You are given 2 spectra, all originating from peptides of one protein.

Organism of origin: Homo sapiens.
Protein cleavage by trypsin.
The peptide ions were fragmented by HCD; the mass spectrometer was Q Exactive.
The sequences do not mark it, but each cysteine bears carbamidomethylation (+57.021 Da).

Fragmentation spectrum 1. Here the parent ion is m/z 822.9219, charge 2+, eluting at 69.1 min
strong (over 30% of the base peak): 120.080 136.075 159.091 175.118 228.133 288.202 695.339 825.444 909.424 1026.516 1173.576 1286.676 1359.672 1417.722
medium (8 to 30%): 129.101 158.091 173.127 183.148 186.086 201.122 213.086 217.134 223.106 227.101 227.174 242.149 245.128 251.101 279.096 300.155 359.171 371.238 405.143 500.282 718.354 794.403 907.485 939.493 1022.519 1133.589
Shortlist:
1. VQMLFSNPLDEPVR, probability 99%
Peaks accounted for:
- imm(F), 120.080
- y1-NH3, 158.091
- y1, 175.118
- b2, 228.133
- b3, 359.171
- y3, 371.238
- y4, 500.282
- y7, 825.444
- y8, 939.493
- y9, 1026.516
- y10, 1173.576
- y11, 1286.676
- y12, 1417.722

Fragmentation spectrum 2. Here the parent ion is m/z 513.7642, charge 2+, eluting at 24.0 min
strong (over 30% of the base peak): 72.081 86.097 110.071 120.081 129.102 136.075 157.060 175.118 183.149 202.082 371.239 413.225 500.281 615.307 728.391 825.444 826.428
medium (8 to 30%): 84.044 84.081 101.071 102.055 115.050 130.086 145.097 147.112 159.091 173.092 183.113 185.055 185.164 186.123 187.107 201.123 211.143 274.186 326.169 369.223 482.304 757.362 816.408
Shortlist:
1. SNPLDEPVR, probability 99%
Peaks accounted for:
- imm(V), 72.081
- imm(E-H2O), 84.044
- imm(L/I), 86.097
- imm(E), 102.055
- y1, 175.118
- internal PL-CO, 183.149
- b2-NH3, 185.055
- b2, 202.082
- internal PL, 211.143
- y2, 274.186
- internal PLD, 326.169
- y3, 371.239
- y7 2+, 413.225
- y4, 500.281
- y5, 615.307
- y6, 728.391
- y7, 825.444

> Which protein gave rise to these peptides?
Protein-glutamine gamma-glutamyltransferase E (TGM3, Q08188).

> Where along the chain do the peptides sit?
VQMLFSNPLDEPVR (613-626), SNPLDEPVR (618-626).

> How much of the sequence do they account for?
Coverage by residue: 14 of 693 (2%).